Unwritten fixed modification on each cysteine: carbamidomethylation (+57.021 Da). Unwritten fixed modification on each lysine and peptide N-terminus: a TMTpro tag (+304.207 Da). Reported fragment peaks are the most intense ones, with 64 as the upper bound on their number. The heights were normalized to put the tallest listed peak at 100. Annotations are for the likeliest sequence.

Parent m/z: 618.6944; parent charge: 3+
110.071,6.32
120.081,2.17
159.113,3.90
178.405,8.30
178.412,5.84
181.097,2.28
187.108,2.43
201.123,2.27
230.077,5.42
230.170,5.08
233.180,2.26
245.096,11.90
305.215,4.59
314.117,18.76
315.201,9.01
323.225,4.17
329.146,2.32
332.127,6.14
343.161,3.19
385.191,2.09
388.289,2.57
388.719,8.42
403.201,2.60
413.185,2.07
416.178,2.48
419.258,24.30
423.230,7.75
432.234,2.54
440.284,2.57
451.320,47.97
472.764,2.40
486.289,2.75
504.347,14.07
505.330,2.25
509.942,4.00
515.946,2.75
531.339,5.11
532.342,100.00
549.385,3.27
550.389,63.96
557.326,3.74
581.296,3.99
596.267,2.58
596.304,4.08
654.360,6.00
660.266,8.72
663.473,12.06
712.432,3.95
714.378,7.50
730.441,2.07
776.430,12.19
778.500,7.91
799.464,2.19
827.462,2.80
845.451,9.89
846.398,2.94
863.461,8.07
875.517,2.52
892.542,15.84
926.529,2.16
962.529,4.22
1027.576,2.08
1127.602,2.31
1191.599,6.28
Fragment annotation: [(532.342, "b2"), (550.389, "y2"), (451.320, "y1"), (419.258, "b1"), (314.117, "PM[Oxidation]S-H2O internal"), (892.542, "y5"), (504.347, "a2"), (776.430, "b4"), (663.473, "y3"), (245.096, "PM[Oxidation] internal"), (845.451, "b5-H2O"), (660.266, "PM[Oxidation]SVND internal"), (863.461, "b5"), (778.500, "y4"), (1191.599, "b8"), (332.127, "PM[Oxidation]S internal"), (230.077, "ND internal"), (305.215, "cleaved tag"), (962.529, "b6"), (712.432, "b4-CH4SO"), (159.113, "SV-CO internal"), (343.161, "NDI internal"), (875.517, "y5-NH3"), (416.178, "SVND internal"), (187.108, "SV internal"), (329.146, "VND internal"), (1127.602, "b8-CH4SO"), (799.464, "b5-CH4SO")]
Suggested sequence: NIPM[Oxidation]SVNDIVK (very strong, 99%)
PTMs: oxidation on M4
Chemical formula: C69[13C]14H142N16[15N]4O24S
Theoretical neutral mass: 1853.0578 Da
Explained intensity: 74%
Backbone bonds with an ion: 9 of 10
Protein's organism: Homo sapiens
Order taken from the database: P3-M4

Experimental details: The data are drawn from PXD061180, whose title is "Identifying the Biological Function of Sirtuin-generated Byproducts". The sample was obtained from Homo sapiens. Protein digestion was performed with trypsin. The instrument in this experiment was Orbitrap Fusion Lumos; ions were fragmented by HCD.